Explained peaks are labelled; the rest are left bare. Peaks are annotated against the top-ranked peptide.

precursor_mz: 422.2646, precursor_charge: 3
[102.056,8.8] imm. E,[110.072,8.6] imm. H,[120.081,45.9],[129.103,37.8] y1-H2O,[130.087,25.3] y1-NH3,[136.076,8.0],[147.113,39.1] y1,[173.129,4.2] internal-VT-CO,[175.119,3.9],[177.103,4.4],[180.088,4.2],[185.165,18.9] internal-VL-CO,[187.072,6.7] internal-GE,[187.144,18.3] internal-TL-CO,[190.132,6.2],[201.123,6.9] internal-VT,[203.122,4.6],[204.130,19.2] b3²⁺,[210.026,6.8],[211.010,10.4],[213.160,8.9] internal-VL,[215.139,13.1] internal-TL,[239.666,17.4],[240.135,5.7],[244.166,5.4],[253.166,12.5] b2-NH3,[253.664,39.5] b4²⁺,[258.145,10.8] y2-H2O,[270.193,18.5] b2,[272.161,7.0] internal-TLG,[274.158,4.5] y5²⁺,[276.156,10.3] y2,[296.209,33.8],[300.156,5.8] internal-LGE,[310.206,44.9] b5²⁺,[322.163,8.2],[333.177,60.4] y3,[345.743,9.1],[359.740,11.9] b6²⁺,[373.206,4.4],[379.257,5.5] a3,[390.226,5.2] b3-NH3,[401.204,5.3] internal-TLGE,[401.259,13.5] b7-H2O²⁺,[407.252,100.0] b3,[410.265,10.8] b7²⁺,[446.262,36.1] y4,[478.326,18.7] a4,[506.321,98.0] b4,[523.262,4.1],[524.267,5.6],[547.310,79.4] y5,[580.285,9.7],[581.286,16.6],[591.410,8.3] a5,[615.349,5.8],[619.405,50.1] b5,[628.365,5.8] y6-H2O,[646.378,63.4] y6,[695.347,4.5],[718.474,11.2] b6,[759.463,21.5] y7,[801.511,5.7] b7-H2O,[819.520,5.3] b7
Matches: {"IRHVLVTLGEK": 0.99}
Modified residues: none | Elemental formula: C57H101N17O15 | Bonds covered: 9 of 10 | Protein's organism: Homo sapiens | Observed mass: 1263.772 Da

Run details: Taxon: Homo sapiens. Fragmented using HCD.